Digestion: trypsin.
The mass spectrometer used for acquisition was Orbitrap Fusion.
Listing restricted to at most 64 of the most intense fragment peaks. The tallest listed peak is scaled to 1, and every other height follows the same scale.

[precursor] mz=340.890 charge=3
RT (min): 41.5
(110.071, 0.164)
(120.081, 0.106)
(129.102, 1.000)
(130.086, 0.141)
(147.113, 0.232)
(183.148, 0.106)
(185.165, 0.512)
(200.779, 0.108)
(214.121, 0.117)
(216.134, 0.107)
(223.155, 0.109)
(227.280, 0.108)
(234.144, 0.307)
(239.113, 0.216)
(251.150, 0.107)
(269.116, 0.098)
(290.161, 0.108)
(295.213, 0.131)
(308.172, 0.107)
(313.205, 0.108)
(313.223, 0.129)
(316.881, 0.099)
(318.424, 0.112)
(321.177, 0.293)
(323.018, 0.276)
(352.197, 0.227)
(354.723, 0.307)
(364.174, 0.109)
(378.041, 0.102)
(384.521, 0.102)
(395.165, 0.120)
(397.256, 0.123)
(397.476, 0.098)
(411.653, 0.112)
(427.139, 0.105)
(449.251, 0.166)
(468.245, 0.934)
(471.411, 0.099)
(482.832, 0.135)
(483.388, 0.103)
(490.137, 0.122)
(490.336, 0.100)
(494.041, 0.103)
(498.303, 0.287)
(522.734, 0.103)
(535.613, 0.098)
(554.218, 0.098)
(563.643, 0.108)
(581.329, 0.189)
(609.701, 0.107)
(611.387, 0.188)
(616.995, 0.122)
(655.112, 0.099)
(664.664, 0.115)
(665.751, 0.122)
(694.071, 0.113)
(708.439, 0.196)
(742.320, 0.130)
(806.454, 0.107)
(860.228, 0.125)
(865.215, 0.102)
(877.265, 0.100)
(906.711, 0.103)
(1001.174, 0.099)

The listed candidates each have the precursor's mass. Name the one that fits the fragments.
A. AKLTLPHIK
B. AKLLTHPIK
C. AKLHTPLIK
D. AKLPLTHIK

Selected: D, AKLPLTHIK. b and y ions with a match: 5 for A, 4 for B, 4 for C and 7 for D.

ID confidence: almost certain, 99%
Assigned peaks:
immonium H 110.071
y(1)-H2O 129.102
y(1)-NH3 130.086
y(1) 147.113
b(3)-H2O 295.213
b(3) 313.223
y(6)(2+) 354.723
y(3) 397.256
y(4) 498.303
y(5) 611.387
y(6) 708.439